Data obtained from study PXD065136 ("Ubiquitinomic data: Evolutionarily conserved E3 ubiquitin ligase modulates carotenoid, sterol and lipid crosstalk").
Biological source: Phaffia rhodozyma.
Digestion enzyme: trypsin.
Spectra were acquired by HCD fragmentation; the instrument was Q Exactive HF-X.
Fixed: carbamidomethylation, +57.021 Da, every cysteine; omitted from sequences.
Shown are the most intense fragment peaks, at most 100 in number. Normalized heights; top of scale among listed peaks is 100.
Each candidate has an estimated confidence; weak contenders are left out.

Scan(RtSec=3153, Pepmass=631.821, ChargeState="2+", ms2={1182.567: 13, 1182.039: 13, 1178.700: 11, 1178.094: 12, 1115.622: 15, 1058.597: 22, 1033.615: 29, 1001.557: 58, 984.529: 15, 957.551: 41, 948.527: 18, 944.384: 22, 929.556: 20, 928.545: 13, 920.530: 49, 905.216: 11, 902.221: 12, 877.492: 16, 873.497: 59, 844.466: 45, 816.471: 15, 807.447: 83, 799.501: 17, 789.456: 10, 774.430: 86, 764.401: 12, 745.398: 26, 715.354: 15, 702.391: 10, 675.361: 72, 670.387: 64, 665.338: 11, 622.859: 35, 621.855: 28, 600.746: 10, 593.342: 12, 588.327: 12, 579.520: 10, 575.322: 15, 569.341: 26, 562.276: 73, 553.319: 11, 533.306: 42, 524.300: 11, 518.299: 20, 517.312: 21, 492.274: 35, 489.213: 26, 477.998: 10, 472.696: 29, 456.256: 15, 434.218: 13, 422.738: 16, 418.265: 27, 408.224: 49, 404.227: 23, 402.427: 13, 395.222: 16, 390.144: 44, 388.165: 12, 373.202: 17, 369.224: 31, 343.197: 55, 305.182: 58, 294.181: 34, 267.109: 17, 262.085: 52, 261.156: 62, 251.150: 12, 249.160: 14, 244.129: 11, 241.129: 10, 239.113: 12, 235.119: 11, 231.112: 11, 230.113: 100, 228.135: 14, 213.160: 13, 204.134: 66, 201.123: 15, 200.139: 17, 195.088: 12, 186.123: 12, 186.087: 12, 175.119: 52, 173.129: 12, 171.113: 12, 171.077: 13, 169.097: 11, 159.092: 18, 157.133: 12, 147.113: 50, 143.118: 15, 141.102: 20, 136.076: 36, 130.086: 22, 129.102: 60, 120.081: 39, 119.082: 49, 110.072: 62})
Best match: TCQVVLGAGAMR [99%]
Elemental formula: C51H91N17O16S2; Residues the ladder does not order: T1-C2, G7-A8, G9-M11
Peak identities: 774.43: y8+ | 562.28: y6+ | 675.36: y7+ | 873.50: y9+ | 1001.56: y10+ | 175.12: y1+ | 262.09: b2+ | 390.14: b3+ | 489.21: b4+ | 984.53: y10-NH3+ | 434.22: y4+ | 186.09: GAG internal | 388.17: CQV internal